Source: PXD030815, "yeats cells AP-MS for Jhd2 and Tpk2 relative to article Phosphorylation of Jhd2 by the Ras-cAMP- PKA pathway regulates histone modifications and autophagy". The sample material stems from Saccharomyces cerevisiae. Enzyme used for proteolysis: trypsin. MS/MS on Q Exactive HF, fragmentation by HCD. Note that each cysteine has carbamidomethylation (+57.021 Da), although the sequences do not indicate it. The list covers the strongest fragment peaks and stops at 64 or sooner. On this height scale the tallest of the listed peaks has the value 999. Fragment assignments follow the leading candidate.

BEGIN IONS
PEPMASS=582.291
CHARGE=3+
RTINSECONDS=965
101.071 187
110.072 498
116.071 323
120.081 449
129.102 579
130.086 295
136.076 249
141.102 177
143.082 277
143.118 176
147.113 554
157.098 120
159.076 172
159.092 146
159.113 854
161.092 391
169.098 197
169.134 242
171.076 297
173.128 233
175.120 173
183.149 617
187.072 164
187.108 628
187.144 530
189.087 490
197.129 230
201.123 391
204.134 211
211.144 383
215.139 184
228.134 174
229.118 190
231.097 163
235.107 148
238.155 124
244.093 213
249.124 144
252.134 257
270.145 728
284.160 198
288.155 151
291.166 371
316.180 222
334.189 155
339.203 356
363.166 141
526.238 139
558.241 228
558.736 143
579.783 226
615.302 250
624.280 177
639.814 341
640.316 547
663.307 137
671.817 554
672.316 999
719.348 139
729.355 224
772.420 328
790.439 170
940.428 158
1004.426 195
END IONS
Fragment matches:
* 110.072 = imm. H
* 129.102 = y1-H2O+
* 130.086 = y1-NH3+
* 147.113 = y1+
* 161.092 = a2+
* 171.076 = b2-H2O+
* 189.087 = b2+
* 270.145 = b3-H2O+
* 288.155 = b3+
* 579.783 = y11++
* 615.302 = y12++
* 729.355 = y14++
Assignment: STVDLASCDHGVVASVK (prob. 85%)
Molecular formula: C72H121N21O27S
Calculated monoisotopic mass: 1743.8461 Da
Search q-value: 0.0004
Precursor neutral mass: 1743.851 Da
Termini: one end was not made by the enzyme